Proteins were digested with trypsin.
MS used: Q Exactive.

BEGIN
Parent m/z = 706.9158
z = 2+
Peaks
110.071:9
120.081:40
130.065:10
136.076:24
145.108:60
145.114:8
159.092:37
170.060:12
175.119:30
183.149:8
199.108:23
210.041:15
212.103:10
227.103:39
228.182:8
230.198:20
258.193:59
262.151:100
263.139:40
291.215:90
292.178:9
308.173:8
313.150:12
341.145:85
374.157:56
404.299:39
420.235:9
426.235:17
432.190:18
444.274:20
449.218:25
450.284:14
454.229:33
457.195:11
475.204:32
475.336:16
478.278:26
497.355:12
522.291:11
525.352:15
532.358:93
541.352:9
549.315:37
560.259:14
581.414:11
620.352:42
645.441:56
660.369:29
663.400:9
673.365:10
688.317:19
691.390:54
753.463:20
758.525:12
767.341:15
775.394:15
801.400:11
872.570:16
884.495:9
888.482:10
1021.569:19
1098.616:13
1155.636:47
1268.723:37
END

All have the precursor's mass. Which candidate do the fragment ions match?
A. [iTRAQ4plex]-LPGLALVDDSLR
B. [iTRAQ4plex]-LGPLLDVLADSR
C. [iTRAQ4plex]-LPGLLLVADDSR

B = [iTRAQ4plex]-LGPLLDVLADSR.

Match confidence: confident
Marked peaks: [(145.11, "tag ion"), (175.12, "y1"), (230.20, "a1"), (258.19, "b1"), (262.15, "y2"), (497.36, "a4"), (525.35, "b4"), (660.37, "y6"), (753.46, "b6"), (775.39, "y7"), (888.48, "y8"), (1098.62, "y10"), (1155.64, "y11")]